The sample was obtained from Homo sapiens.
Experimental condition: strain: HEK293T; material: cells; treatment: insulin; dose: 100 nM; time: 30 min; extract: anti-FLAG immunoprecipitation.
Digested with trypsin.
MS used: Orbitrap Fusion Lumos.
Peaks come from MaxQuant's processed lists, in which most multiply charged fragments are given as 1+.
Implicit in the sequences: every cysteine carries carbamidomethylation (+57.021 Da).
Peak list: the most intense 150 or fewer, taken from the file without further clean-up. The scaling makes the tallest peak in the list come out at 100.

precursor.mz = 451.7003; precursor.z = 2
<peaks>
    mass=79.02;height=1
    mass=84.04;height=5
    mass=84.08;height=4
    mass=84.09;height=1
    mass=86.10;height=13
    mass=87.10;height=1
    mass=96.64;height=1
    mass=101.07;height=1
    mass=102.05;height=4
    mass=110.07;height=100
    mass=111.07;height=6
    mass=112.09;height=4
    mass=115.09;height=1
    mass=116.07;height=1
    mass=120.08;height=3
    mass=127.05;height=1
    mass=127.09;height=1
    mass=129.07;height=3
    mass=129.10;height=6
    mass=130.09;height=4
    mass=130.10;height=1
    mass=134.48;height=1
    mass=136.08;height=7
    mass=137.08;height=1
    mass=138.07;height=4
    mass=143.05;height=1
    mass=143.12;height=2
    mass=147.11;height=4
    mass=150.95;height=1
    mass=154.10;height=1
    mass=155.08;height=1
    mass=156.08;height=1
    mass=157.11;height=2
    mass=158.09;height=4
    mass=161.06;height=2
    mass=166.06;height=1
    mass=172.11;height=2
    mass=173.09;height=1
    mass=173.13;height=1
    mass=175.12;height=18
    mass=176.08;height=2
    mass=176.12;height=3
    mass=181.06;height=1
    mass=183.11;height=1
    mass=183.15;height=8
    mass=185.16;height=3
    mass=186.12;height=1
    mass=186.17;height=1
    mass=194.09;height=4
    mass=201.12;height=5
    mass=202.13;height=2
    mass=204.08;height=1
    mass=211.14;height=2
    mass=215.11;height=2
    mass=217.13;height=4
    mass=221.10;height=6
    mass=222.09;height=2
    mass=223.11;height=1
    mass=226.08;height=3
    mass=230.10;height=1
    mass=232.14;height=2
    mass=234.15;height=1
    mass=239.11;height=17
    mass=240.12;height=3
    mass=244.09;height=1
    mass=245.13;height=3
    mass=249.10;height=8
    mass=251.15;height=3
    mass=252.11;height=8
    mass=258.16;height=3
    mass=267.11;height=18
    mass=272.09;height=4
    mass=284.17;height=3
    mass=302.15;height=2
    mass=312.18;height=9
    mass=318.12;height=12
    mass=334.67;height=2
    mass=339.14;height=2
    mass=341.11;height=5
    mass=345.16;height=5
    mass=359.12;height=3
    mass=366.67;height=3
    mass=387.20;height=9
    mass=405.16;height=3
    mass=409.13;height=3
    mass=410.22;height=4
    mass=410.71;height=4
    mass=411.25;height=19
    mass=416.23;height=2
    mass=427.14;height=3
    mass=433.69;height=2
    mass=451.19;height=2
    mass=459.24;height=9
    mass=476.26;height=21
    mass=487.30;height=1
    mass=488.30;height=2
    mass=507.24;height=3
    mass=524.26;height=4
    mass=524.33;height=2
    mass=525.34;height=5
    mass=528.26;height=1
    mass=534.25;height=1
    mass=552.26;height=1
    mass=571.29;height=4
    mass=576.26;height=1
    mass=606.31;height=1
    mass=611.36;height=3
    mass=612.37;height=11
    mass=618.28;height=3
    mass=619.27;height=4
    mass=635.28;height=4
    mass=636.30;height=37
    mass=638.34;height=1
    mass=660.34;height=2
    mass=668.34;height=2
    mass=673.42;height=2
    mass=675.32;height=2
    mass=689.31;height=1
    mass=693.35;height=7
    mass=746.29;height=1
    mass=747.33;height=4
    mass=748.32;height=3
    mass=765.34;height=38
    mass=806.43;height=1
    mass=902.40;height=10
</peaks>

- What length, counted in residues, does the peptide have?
  Number of residues: 7.

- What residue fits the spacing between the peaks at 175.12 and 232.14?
  Delta = 57.02; match: glycine (G) (residue mass 57.02).

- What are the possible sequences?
  HECPFGR - very high, 98%

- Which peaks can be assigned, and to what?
  y1 +R	175.12
y2 +G	232.14
y4 +PF	476.26
y5 +C	636.30
y6 +E	765.34
b2 +HE	267.11
b3 +C	427.14
y1-H2O	157.11
y1-NH3	158.09
y2-NH3	215.11
y4-NH3	459.24
y5-NH3	619.27
y6-H2O	747.33
y6-NH3	748.32
b2-H2O	249.10
b3-H2O	409.13
a2	239.11
p	902.40
internal-PF-CO	217.13
internal-PF	245.13
internal-PFG	302.15
internal-CPF	405.16
E-H2O immonium	84.04
E immonium	102.05
H immonium	110.07
R-NH3 immonium	112.09
F immonium	120.08
H immonium iso1	111.07
y1 iso1	176.12
a2 iso1	240.12

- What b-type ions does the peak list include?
  b2 and b3.

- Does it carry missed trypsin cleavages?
  No missed sites.

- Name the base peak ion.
  The ion H immonium accounts for m/z 110.07: the immonium ion of histidine.